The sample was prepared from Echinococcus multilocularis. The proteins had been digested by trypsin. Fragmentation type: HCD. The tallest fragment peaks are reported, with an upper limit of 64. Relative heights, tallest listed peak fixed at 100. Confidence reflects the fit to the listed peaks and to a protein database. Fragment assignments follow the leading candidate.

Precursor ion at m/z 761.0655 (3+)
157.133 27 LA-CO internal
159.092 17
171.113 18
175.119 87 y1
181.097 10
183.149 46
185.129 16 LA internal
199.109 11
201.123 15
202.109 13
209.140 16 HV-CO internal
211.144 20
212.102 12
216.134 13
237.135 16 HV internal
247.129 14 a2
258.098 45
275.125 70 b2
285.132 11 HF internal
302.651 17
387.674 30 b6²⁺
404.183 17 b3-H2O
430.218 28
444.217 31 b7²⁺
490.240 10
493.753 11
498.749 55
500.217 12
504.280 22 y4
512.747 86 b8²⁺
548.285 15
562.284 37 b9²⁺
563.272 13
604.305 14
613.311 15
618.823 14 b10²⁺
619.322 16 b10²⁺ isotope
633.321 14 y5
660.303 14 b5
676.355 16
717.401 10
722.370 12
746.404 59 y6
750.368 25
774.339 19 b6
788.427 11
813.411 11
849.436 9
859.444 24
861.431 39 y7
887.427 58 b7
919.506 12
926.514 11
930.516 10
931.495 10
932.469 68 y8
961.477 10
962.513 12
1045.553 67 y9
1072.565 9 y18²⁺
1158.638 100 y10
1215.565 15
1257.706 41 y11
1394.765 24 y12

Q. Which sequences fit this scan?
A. HHFTHNIHVLLADLETIDR
Certainty: 0.99
Other candidates: nothing close

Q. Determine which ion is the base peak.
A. The peak at m/z 1158.638 is the ion y10, which here means the last 10 residues (LLADLETIDR), charge 1+.